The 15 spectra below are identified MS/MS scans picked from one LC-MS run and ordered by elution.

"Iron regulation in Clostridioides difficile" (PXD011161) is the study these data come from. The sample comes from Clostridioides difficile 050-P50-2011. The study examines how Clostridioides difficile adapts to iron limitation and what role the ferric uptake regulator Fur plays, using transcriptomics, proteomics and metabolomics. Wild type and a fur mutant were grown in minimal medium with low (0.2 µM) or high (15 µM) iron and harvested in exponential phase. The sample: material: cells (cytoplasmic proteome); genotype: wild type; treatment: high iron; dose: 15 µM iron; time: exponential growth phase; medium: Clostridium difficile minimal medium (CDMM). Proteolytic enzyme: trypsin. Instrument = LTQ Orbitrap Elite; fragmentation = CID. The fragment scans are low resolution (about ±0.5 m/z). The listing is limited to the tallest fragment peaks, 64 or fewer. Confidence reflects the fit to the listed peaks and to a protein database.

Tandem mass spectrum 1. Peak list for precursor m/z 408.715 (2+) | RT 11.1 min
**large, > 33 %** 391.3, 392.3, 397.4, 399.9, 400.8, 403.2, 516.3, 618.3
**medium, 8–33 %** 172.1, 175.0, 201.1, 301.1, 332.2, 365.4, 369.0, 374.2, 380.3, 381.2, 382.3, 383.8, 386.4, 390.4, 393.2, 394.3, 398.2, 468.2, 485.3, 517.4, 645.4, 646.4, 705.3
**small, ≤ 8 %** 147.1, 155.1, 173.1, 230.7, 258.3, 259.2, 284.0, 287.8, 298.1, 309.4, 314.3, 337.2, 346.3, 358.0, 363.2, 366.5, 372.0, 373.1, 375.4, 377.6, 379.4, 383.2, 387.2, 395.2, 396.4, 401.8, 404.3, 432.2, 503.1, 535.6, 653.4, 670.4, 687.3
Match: GNEIAGQK - firm, 99%
Assignments: 147.1: y1, 155.1: b2-17, 172.1: b2, 284.0: b3-17, 301.1: b3, 332.2: y3, 380.3: y7^2, 399.9: precursor-18^2, 403.2: y4, 404.3: y4 13C, 468.2: b5-17, 485.3: b5, 516.3: y5, 517.4: y5 13C, 645.4: y6, 646.4: y6 13C, 653.4: b7-17, 670.4: b7

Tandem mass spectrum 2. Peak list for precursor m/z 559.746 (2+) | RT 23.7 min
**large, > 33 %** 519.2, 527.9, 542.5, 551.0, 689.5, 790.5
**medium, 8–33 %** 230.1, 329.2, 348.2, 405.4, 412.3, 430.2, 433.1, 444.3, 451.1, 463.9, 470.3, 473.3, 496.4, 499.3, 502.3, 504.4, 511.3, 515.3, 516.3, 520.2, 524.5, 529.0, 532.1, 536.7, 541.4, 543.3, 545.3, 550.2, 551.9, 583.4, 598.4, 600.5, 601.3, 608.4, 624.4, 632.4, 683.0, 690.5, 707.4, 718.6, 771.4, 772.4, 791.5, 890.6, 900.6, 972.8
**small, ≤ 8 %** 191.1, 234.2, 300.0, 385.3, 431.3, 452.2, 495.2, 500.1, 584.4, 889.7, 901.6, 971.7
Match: M[Oxidation]AEM[Oxidation]LYNSK - firm, 99%
Assignments: 191.1: a2, 234.2: y2, 348.2: y3 or b3, 495.2: b4, 511.3: y4, 551.0: precursor-18^2, 608.4: b5, 624.4: y5, 771.4: y6 or b6, 900.6: y7, 901.6: y7 13C, 971.7: y8

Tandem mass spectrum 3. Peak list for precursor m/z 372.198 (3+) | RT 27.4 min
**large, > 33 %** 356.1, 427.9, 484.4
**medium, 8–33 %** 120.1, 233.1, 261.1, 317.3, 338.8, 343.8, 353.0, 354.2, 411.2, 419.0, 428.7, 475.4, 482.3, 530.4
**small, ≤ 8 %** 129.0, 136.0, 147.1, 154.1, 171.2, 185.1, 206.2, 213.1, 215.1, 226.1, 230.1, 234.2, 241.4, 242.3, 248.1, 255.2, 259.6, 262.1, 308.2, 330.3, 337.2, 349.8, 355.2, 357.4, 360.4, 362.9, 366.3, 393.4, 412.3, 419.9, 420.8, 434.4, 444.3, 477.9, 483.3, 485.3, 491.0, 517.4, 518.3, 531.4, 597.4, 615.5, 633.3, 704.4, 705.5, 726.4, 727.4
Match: FIKEDAYTK - firm, 99%
Assignments: 120.1: immonium F, 129.0: y1-18, 136.0: immonium Y, 248.1: y2, 259.6: b4^2, 261.1: b2, 317.3: b5^2, 343.8: b6-18^2, 353.0: b6^2, 411.2: y3, 412.3: y3 13C, 419.0: y7-18^2, 427.9: y7^2, 482.3: y4, 483.3: y4 13C, 484.4: y8^2, 518.3: b4, 597.4: y5, 633.3: b5, 704.4: b6, 705.5: b6 13C, 726.4: y6, 727.4: y6 13C

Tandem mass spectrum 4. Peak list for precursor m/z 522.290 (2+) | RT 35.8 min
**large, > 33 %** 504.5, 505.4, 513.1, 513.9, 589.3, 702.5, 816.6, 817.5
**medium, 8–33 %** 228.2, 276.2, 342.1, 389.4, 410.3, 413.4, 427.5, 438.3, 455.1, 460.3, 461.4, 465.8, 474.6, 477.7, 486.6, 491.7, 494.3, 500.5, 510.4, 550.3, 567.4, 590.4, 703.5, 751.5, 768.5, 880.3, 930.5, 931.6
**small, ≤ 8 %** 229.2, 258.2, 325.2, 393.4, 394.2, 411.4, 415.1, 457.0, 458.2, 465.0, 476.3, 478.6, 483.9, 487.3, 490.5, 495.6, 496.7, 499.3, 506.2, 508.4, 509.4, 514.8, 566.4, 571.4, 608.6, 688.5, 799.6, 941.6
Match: LNNIEAIEK - firm, 99%
Assignments: 228.2: b2, 258.2: y2-18, 276.2: y2, 325.2: b3-17, 342.1: b3, 389.4: y3, 438.3: b4-17, 460.3: y4, 465.8: y8^2, 513.1: precursor-18^2, 566.4: b5-18, 567.4: b5-17, 571.4: y5-18, 589.3: y5, 590.4: y5 13C, 702.5: y6, 703.5: y6 13C, 768.5: b7, 816.6: y7, 817.5: y7 13C, 930.5: y8, 931.6: y8 13C

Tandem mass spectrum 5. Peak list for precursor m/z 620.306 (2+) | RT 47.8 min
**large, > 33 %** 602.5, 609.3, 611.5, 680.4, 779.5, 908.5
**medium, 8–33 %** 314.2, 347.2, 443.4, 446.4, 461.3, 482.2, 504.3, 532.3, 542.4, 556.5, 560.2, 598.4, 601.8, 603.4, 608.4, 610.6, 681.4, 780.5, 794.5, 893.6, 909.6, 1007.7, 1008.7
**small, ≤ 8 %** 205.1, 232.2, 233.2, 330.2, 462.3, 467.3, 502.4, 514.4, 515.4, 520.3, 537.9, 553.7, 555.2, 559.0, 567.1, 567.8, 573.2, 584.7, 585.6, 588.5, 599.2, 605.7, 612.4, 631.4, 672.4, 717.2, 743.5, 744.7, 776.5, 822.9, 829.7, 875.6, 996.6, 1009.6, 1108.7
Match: MTVEVAYVDGR - firm, 99%
Assignments: 232.2: y2, 233.2: b2, 314.2: b3-18, 330.2: y3-17, 347.2: y3, 443.4: b4-18, 446.4: y4, 461.3: b4, 462.3: b4 13C, 504.3: y9^2, 542.4: b5-18, 560.2: b5, 609.3: y5, 611.5: precursor-18^2, 631.4: b6, 680.4: y6, 681.4: y6 13C, 776.5: b7-18, 779.5: y7, 780.5: y7 13C, 794.5: b7, 875.6: b8-18, 893.6: b8, 908.5: y8, 909.6: y8 13C, 1007.7: y9, 1008.7: y9 13C, 1108.7: y10

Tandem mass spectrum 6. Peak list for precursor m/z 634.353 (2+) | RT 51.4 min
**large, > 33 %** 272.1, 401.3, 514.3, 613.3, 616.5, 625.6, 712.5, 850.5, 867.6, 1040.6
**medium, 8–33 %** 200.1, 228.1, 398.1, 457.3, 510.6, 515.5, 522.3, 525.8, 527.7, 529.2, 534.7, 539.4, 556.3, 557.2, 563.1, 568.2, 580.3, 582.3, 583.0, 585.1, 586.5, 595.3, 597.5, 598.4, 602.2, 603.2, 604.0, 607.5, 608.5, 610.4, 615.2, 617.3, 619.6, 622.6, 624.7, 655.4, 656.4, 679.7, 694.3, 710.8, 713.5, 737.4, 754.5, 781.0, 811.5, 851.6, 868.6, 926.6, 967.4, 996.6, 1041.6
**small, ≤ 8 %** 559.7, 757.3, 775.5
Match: NINDVVVIEPR - firm, 99%
Assignments: 200.1: a2, 228.1: b2, 272.1: y2, 401.3: y3, 457.3: b4, 514.3: y4, 515.5: y4 13C, 556.3: b5, 557.2: b5 13C, 613.3: y5, 625.6: precursor-18^2, 655.4: b6, 656.4: b6 13C, 712.5: y6, 713.5: y6 13C, 737.4: b7-17, 754.5: b7, 811.5: y7, 850.5: b8-17, 851.6: b8-17 13C, 867.6: b8, 868.6: b8 13C, 926.6: y8, 996.6: b9, 1040.6: y9, 1041.6: y9 13C

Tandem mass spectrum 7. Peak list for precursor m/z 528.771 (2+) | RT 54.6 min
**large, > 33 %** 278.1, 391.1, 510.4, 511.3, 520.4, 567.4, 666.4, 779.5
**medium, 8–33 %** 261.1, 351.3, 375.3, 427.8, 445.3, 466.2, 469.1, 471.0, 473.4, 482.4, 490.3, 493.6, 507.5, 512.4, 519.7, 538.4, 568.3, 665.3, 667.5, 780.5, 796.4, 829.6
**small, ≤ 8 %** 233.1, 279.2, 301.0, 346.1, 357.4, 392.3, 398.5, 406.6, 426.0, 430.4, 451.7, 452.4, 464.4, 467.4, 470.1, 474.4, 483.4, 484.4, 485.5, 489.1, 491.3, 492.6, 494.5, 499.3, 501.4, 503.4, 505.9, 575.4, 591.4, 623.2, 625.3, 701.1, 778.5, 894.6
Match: YNLVTDFGK - firm, 98%
Assignments: 261.1: b2-17, 278.1: b2, 351.3: y3, 391.1: b3, 392.3: b3 13C, 466.2: y4, 467.4: y4 13C, 473.4: b4-17, 474.4: b4-17 13C, 490.3: b4, 491.3: b4 13C, 519.7: precursor-18^2, 567.4: y5, 568.3: y5 13C, 591.4: b5, 666.4: y6, 667.5: y6 13C, 779.5: y7, 780.5: y7 13C

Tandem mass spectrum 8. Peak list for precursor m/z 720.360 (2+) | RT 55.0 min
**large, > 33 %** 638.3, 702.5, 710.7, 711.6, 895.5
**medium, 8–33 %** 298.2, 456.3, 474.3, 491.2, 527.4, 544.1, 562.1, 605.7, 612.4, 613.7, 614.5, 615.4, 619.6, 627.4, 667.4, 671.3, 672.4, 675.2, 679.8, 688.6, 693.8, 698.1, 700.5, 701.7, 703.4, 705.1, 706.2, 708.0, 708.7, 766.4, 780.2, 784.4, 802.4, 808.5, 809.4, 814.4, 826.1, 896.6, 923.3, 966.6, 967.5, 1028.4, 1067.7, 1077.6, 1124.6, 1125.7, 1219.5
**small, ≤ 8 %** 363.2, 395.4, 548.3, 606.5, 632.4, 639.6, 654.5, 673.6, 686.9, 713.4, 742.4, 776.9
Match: DSIGTASGLFQTSR - firm, 99%
Assignments: 298.2: b3-18, 363.2: y3, 456.3: b5-18, 474.3: b5, 491.2: y4, 527.4: b6-18, 619.6: y12^2, 632.4: b7, 638.3: y5, 671.3: b8-18, 784.4: b9-18, 802.4: b9, 808.5: y7, 809.4: y7 13C, 895.5: y8, 896.6: y8 13C, 966.6: y9, 967.5: y9 13C, 1067.7: y10, 1077.6: b11, 1124.6: y11, 1125.7: y11 13C

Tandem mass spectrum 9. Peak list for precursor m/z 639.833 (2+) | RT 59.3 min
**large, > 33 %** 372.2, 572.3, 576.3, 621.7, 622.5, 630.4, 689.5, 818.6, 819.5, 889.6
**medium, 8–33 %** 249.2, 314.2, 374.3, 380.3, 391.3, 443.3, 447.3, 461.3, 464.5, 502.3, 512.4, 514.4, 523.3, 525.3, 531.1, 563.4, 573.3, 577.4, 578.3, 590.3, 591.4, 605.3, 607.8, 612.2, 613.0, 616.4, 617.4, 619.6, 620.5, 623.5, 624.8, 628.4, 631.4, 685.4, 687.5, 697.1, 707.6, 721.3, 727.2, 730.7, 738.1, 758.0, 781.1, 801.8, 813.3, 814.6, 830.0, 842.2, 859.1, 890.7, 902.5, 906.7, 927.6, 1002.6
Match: EFIAEIDSNLK - firm, 99%
Assignments: 249.2: a2, 372.2: b3-18, 374.3: y3, 443.3: b4-18 or y4-18, 461.3: y4 or b4, 572.3: b5-18, 573.3: b5-18 13C, 576.3: y5, 577.4: y5 13C, 590.3: b5, 630.4: precursor-18^2, 685.4: b6-18, 689.5: y6, 818.6: y7, 819.5: y7 13C, 889.6: y8, 890.7: y8 13C, 1002.6: y9

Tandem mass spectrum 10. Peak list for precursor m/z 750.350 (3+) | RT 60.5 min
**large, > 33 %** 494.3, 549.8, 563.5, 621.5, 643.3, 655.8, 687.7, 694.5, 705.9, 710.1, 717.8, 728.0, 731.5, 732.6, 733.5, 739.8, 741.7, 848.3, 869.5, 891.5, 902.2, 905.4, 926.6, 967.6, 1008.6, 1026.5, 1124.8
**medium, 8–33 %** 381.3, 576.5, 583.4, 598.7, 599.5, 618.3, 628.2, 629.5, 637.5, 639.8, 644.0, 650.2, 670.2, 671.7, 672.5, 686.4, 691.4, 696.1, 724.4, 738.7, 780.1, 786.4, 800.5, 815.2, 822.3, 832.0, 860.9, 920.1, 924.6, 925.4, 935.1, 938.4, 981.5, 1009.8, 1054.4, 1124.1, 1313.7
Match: TSGALGYTM[Oxidation]QVAEDESVLM[Oxidation]SK - good, 90%
Assignments: 381.3: y3, 494.3: y4, 563.5: b11^2, 576.5: y5-17, 598.7: b12^2, 800.5: y14^2, 924.6: y8, 935.1: b18^2, 1008.6: b19^2, 1026.5: b10, 1124.8: y10

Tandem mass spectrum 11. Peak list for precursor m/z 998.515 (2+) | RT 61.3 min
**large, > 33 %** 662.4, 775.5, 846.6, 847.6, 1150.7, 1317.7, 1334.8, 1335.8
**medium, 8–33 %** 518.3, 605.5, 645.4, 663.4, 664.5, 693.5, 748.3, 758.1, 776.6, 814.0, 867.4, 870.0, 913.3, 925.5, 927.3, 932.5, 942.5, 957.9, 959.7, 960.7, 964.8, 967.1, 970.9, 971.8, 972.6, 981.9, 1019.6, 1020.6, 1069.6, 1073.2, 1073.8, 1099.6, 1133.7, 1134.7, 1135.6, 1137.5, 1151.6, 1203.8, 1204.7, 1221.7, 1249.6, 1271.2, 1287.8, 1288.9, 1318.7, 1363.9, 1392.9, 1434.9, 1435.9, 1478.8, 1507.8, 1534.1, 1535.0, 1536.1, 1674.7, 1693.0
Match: GNYQVM[Oxidation]QSLIAIGSGGVTGK - firm, 99%
Assignments: 518.3: y6, 605.5: y7, 645.4: y8-17, 662.4: y8, 663.4: y8 13C, 775.5: y9, 846.6: y10, 847.6: y10 13C, 913.3: y18^2, 959.7: y11, 960.7: y11 13C, 1019.6: b9-18, 1020.6: b9-17, 1133.7: b10-17, 1134.7: b10-17 13C, 1150.7: b10, 1151.6: b10 13C, 1204.7: b11-17, 1221.7: b11, 1287.8: y14, 1288.9: y14 13C, 1334.8: b12, 1434.9: y15, 1435.9: y15 13C, 1478.8: b14

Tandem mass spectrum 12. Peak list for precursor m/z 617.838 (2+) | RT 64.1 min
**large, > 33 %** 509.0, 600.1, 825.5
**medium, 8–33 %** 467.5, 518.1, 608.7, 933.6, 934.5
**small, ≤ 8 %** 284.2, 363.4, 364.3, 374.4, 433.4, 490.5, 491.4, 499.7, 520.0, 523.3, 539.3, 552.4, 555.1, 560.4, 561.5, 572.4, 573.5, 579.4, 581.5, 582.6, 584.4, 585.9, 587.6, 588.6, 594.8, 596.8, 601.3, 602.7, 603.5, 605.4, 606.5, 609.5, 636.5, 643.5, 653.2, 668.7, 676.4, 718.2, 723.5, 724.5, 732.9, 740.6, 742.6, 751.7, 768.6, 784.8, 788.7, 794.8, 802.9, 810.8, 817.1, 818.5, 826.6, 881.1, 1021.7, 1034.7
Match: LSTPLSFDIGGK - firm, 99%
Assignments: 284.2: b3-18, 374.4: y4, 467.5: y9^2, 509.0: y10-18^2, 518.1: y10^2, 608.7: precursor-18^2, 636.5: y6, 723.5: y7, 724.5: y7 13C, 818.5: y8-18, 933.6: y9, 934.5: y9 13C, 1034.7: y10

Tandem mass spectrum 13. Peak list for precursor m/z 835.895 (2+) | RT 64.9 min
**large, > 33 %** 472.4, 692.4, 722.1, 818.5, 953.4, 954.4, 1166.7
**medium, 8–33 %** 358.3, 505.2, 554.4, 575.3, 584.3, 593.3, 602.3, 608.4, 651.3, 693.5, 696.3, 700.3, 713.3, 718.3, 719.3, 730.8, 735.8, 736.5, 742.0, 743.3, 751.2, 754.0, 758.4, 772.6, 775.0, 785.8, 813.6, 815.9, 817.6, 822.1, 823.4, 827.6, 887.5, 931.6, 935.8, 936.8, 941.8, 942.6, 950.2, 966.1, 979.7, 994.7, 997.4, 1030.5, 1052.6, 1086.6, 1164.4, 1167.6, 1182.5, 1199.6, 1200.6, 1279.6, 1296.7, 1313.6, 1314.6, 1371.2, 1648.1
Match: IDFENVNFGYNPNK - firm, 99%
Assignments: 358.3: y3 or b3-18, 472.4: y4, 505.2: b4, 602.3: b5-17, 692.4: y6, 693.5: y6 13C, 700.3: b6-18, 718.3: b6, 722.1: y12^2, 953.4: y8, 954.4: y8 13C, 979.7: b8, 1052.6: y9, 1166.7: y10, 1167.6: y10 13C, 1182.5: b10-17, 1199.6: b10, 1296.7: b11-17, 1313.6: b11, 1314.6: b11 13C

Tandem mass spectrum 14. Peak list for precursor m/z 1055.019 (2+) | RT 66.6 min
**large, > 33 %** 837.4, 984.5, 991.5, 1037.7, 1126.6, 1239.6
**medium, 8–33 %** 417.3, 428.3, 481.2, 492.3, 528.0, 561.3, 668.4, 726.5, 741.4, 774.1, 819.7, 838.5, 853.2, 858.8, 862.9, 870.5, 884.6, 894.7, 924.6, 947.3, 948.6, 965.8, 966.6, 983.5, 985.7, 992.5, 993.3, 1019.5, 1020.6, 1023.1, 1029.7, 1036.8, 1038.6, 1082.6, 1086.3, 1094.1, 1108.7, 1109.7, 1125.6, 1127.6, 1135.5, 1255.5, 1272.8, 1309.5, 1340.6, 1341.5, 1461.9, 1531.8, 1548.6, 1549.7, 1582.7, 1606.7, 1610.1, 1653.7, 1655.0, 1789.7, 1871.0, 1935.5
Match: NVIEANQTLAAFM[Oxidation]EGSLER - firm, 99%
Assignments: 417.3: y3, 428.3: a4, 561.3: y5, 741.4: a7, 837.4: y7, 838.5: y7 13C, 870.5: b8, 948.6: y17^2, 983.5: b9, 984.5: y8, 985.7: y8 13C, 1125.6: b11, 1126.6: y10, 1127.6: y10 13C, 1239.6: y11, 1340.6: y12, 1341.5: y12 13C, 1582.7: y14, 1653.7: y15

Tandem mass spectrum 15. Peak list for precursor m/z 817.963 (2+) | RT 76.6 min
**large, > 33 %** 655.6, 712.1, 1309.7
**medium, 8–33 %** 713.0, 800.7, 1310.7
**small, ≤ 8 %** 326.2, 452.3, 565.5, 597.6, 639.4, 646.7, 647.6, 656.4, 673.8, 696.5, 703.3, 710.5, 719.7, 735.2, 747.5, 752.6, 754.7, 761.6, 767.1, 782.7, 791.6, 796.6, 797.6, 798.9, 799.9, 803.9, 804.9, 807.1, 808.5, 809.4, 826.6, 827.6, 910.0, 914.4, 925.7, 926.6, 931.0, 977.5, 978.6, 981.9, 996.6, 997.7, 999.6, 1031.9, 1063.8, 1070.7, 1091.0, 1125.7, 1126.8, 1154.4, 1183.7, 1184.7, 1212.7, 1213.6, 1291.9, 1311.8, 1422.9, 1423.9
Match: LVLPSEAVNFLGTFK - firm, 99%
Assignments: 326.2: b3, 452.3: y4, 565.5: y5, 639.4: b6, 655.6: y12^2, 710.5: b7, 712.1: y13^2, 791.6: b8-18, 808.5: y7-18, 826.6: y7, 827.6: y7 13C, 925.7: y8, 926.6: y8 13C, 978.6: y9-18, 996.6: y9, 997.7: y9 13C, 1070.7: b10, 1183.7: b11, 1184.7: b11 13C, 1309.7: y12, 1310.7: y12 13C, 1422.9: y13, 1423.9: y13 13C